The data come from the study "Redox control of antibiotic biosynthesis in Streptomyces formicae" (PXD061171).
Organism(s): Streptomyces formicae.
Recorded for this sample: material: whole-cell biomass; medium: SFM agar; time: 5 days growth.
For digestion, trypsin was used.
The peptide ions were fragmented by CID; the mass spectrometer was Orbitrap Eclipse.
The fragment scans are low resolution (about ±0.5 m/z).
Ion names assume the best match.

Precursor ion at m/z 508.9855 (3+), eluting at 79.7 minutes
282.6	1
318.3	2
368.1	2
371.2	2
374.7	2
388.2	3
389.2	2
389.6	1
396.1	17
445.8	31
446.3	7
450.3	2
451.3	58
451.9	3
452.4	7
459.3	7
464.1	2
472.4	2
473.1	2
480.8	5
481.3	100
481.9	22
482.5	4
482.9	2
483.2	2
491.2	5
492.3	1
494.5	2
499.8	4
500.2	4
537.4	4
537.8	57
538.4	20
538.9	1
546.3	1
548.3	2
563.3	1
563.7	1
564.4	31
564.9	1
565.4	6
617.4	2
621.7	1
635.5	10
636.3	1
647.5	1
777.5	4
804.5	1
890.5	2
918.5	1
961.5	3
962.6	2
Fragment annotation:
451.3: y1
564.4: y2
635.5: y3
777.5: b5
890.5: b6
445.8: b6 2+
961.5: b7
481.3: b7 2+
537.8: b8 2+
636.3: y3 13C
962.6: b7 13C
Call: [TMTpro]-LNGMGLALK[TMTpro]
Confidence: 0.99
PTMs: a TMTpro tag on the N-terminus and a TMTpro tag on K9; Molecular formula: C56[13C]14H123N13[15N]4O17S; Error: -0.5 ppm; Intensity explained: 66%; Bonds covered: 4 of 8; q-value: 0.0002; Organism: Streptomyces formicae; Order not shown by the fragments: L1-G5